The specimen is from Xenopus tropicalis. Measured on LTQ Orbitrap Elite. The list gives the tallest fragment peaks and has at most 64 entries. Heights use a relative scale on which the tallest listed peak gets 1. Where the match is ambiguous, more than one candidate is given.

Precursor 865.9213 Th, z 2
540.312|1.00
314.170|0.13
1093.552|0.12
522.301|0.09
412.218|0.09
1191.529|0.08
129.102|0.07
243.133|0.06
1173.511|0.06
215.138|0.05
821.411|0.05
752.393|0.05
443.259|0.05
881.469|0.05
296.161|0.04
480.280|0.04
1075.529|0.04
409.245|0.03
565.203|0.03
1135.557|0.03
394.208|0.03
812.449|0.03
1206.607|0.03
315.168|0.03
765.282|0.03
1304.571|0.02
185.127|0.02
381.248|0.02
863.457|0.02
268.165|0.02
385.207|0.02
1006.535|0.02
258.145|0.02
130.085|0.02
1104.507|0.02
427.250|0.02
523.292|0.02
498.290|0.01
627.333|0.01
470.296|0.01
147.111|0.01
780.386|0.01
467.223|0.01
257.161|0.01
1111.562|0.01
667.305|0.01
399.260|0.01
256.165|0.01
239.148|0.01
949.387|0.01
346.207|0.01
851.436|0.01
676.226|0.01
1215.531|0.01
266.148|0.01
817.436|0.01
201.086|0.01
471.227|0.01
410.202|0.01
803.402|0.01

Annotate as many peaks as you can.
| m/z | ion |
|---|---|
| 147.11 | y1 |
| 346.21 | y3 |
| 443.26 | y4 |
| 540.31 | y5 |
| 752.39 | y7 |
| 1104.51 | y10 |
| 1304.57 | y12 |
| 243.13 | b2 |
| 314.17 | b3 |
| 427.25 | b4 |
| 498.29 | b5 |
| 627.33 | b6 |
| 812.45 | b8 |
| 1191.53 | b11 |
| 129.10 | y1-H2O |
| 130.09 | y1-NH3 |
| 257.16 | y2-H2O |
| 258.15 | y2-NH3 |
| 523.29 | y5-NH3 |
| 821.41 | y8-H3PO4 |
| 1006.54 | y10-H3PO4 |
| 1215.53 | y11-H2O |
| 1206.61 | y12-H3PO4 |
| 296.16 | b3-H2O |
| 409.25 | b4-H2O |
| 480.28 | b5-H2O |
| 881.47 | b9-H3PO4 |
| 1093.55 | b11-H3PO4 |
| 1173.51 | b11-H2O |
| 215.14 | a2 |
| 399.26 | a4 |
| 470.30 | a5 |
| 185.13 | int. LA |
| 201.09 | int. AE |
| 256.17 | int. ALA |
| 266.15 | int. PPA |
| 315.17 | int. EGK |
| 385.21 | int. ALAE |
| 394.21 | int. PPAQ |

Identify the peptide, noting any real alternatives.
ELALAEGKS(+79.97)PDPPAQK, probability 0.99